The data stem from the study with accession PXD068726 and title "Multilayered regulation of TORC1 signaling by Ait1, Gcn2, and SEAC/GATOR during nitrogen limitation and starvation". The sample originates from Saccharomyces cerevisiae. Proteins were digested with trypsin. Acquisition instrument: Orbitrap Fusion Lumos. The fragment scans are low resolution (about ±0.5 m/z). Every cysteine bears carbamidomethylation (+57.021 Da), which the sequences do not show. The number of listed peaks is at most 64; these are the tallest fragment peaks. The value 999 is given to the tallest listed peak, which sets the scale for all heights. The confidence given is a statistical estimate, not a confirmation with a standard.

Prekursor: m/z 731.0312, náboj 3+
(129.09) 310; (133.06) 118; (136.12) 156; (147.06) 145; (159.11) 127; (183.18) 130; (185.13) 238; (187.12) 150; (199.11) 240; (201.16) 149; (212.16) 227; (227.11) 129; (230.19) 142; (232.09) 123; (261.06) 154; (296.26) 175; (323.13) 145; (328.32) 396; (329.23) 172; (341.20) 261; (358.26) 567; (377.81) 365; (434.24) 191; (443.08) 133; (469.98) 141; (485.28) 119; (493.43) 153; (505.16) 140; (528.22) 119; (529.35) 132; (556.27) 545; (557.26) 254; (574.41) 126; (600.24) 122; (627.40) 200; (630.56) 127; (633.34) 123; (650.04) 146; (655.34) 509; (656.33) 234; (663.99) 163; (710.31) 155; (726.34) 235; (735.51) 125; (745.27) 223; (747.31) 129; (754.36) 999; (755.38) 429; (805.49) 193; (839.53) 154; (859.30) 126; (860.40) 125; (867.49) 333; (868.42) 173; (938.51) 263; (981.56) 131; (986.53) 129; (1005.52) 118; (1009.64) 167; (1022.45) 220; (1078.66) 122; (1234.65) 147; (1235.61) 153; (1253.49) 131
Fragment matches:
y1 +K	147.06
y2 +N	261.06
y3 +P	358.26
y4^2 +T	230.19
y7 +NDG	745.27
y8 +N	859.30
y9 +Y	1022.45
y11 +AC	1253.49
y11^2	627.40
b4	443.08
b5 +I	556.27
b6 +V	655.34
b6^2	328.32
b7 +V	754.36
b7^2	377.81
b8 +L	867.49
b8^2	434.24
b9 +A	938.51
b9^2	469.98
b10 +A	1009.64
b10^2	505.16
y3-17	341.20
a8	839.53
a1 or y1-18	129.09
imm. Y	136.12
b5+i	557.26
b6+i	656.33
b7+i	755.38
b8+i	868.42
Best hit: RGDNIVVLAACYNNDGTPNK [99%]
Elemental formula: C91H147N29O32S | Calculated mass: 2190.0488 Da | Protein match: Glutamine synthetase (GLN1, P32288) | Position in protein: 88-107 | Observed mass: 2190.072 Da | Order not fixed by the main ion series: R1-N4, N14-G16